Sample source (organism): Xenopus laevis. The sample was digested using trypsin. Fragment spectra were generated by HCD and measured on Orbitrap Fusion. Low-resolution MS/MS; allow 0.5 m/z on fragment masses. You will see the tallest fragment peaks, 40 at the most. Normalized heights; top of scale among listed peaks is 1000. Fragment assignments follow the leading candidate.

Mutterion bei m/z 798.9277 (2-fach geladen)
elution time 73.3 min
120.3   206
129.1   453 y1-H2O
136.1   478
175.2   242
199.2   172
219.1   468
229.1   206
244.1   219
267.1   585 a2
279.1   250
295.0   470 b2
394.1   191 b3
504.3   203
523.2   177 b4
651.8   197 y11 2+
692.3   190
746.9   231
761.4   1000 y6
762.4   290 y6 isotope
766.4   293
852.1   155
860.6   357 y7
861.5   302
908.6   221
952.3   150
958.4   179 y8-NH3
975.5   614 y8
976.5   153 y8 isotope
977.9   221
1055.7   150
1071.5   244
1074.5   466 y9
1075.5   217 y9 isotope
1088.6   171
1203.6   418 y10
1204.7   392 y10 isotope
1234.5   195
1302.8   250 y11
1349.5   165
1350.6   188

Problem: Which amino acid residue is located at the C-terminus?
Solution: Lysine, i.e. K.

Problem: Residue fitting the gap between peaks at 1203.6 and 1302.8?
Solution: The gap amounts to 99.2; the matching residue is valine (V) at residue mass 99.1.

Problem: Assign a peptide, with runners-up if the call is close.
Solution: YMVEVDVPFLTRK
Reliability: confident, 99%

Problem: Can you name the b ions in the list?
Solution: b2, b3 and b4.

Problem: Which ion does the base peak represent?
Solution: m/z 761.4: y6, the last 6 residues (PFLTRK), charge 1+.